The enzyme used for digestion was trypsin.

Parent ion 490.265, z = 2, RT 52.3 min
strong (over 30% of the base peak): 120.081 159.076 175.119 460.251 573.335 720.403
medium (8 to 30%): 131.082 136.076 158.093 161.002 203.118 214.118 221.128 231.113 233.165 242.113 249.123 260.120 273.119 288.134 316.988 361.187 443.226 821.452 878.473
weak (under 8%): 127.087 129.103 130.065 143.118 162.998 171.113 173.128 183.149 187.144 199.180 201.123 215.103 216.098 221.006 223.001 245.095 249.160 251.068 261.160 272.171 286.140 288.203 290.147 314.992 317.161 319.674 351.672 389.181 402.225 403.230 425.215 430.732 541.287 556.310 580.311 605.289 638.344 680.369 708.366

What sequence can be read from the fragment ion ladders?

The precursor, m/z 490.265 with charge state 2+, has neutral mass 978.515 Da.

y ions in order from the C-terminus, measured from water plus a proton (19.018):
y1 175.119: +156.101 = R
y2 290.147: +115.028 = D
y3 403.230: +113.083 = L/I
y4 460.251: +57.021 = G
y5 573.335: +113.084 = L/I
y6 720.403: +147.068 = F
y7 821.452: +101.049 = T
y8 878.473: +57.021 = G
From the last y ion up to MH+: 101.05 = T

The matching sequence is TGTFIGLDR, which has a calculated mass of 978.513 Da. Note that the steps do not separate L from I.

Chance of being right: 99%
Assignments:
120.08: immonium F
131.08: a2+
143.12: int. IG-CO
158.09: y1-NH3+
159.08: b2+
171.11: int. IG
175.12: y1+
221.13: int. TF-CO
231.11: int. TF-H2O
233.17: int. FI-CO
242.11: b3-H2O+
249.12: int. TF
261.16: int. FI
273.12: y2-NH3+
286.14: int. GLD
290.15: y2+
389.18: b4-H2O+
402.23: y7-H2O++
403.23: y3+
430.73: y8-H2O++
443.23: y4-NH3+
460.25: y4+
556.31: y5-NH3+
573.34: y5+
720.40: y6+
821.45: y7+
878.47: y8+